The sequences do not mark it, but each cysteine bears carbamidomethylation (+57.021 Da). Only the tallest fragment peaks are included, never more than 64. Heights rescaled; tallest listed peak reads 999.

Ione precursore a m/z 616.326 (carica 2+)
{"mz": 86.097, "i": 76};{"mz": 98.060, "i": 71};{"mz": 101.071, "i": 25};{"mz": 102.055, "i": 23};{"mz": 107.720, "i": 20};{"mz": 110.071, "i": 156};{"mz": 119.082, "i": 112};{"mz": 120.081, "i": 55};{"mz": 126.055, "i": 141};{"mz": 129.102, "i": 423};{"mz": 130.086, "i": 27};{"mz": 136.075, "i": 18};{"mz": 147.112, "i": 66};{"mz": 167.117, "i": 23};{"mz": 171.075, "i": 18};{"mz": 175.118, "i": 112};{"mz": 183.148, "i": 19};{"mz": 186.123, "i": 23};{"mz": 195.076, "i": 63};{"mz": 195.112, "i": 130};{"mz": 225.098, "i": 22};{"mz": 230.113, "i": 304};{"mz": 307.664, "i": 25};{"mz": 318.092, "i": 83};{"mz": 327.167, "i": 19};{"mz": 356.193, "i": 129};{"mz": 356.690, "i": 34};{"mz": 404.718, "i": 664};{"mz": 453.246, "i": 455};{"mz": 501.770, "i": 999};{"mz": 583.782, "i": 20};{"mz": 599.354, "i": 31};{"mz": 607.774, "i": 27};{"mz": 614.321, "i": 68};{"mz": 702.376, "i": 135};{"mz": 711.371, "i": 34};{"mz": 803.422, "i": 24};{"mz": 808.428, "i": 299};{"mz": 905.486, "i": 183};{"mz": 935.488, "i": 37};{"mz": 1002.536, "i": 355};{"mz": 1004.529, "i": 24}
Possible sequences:
* TQPPPPPSAPSR (0.99)
Modified residues: none | Chemical formula: C54H86N16O17 | Matched intensity: 69% | Backbone bonds with an ion: 6 of 11 | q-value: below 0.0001 | Order taken from the database: T1-Q2, P7-S11
Assigned peaks:
101.071 immonium Q
167.117 internal-PP-CO
175.118 y1
195.112 internal-PP
230.113 b2
307.664 y6++
327.167 b3
356.193 y7++
404.718 y8++
453.246 y9++
501.770 y10++
614.321 y6
711.371 y7
808.428 y8
905.486 y9
1002.536 y10

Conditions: Organism: Nasonia vitripennis. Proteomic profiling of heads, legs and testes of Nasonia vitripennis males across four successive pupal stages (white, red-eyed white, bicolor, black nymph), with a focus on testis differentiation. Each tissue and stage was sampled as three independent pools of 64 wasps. The proteins were cleaved with trypsin. Run on Q Exactive HF.